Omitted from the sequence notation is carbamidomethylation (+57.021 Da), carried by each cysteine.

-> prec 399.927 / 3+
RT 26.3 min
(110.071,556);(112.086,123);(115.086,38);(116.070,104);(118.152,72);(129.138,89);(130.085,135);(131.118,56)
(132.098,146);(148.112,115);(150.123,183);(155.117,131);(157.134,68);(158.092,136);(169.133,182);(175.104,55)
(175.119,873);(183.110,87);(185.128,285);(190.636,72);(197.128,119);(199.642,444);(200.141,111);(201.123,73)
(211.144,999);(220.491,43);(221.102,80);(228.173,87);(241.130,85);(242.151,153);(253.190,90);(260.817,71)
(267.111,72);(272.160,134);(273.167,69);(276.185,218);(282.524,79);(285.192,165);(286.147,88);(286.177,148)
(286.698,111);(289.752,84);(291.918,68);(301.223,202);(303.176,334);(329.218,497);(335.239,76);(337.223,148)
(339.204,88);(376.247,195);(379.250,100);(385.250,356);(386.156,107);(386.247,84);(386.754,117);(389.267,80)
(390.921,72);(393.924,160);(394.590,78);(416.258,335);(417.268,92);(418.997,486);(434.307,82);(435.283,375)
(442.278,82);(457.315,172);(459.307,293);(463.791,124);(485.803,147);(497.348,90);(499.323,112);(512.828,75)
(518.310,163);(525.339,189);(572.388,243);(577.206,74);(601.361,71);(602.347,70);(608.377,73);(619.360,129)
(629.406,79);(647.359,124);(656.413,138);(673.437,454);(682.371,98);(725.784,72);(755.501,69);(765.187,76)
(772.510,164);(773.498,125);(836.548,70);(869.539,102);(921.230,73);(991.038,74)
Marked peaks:
imm. R-NH3	112.086
y1-NH3	158.092
y1	175.119
b2-NH3	211.144
b2	228.173
y2-NH3	286.147
y4²⁺	286.698
a3	301.223
y2	303.176
b3	329.218
y5²⁺	337.223
y9³⁺	376.247
y6²⁺	386.754
prec-H2O³⁺	393.924
y7²⁺	435.283
y3-NH3	442.278
y3	459.307
y8²⁺	485.803
a5	497.348
int(TLK(me2)Q)	499.323
b5	525.339
y4	572.388
b6-H2O	608.377
y5-NH3	656.413
y5	673.437
y6	772.510
Peptide: AK(me2)TPVTLK(me2)QR, probability 90%
PTMs: dimethylation on K2 and dimethylation on K8
Chemical formula: C54H100N16O14
Protein match: Lamina-associated polypeptide 2, isoforms beta/delta/epsilon/gamma (Tmpo, Q61029)
Taxon: Mus musculus
Order not fixed by the main ion series: none

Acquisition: The sample was prepared from Mus musculus. Experimental condition: strain: C57BL/6; material: primary cortical neurons (embryonic, 7 days in vitro); medium: neurobasal medium with B27; extract: N-terminal peptide enrichment (TAILS); fraction: fraction 2. The peptides result from digestion with trypsin. Instrument = LTQ Orbitrap; fragmentation = HCD.